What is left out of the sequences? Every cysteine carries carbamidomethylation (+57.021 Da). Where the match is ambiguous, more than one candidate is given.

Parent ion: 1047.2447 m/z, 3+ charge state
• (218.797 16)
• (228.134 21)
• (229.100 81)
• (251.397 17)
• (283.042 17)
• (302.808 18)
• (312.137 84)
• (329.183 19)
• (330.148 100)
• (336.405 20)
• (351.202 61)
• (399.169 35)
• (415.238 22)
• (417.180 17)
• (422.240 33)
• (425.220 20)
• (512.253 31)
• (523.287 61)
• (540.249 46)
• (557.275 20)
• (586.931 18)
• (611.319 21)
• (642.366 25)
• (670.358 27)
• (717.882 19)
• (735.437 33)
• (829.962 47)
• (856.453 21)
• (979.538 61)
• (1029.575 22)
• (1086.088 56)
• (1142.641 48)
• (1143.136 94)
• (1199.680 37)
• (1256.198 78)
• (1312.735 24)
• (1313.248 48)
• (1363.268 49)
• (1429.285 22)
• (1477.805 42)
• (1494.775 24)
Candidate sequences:
1. VSPMTINLINVLADNGRLPLTGDVITAFGK: strong
Elemental formula: C140H235N37O42S
Precursor mass error: +0.4 ppm
Share of listed intensity explained: 61%
Precursor neutral mass: 3138.712 Da
Ions assigned: 330.148 is int PMT; 1143.136 is y(22)++ isotope; 312.137 is int PMT-H2O; 1256.198 is y(24)++; 979.538 is y(19)++; 351.202 is y(3)+; 523.287 is y(5)+; 1086.088 is y(21)++; 1363.268 is y(26)++; 1142.641 is y(22)++; 829.962 is y(16)++; 422.240 is y(4)+; 735.437 is y(7)+; 670.358 is int PMTINL; 1312.735 is y(25)++; 611.319 is b(6)-H2O+; 856.453 is b(8)+; 557.275 is int PMTIN; 329.183 is int TIN; 417.180 is int SPMT

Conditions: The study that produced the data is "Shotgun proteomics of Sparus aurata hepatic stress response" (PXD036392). The sample was sourced from Sparus aurata. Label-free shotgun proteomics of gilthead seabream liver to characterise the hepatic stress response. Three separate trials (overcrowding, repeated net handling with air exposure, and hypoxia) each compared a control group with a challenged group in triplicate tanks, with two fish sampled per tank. Conditions of this sample: material: liver; trial: net handling; time: 45 days. Protein cleavage by trypsin. Mass spectrometer: Q Exactive.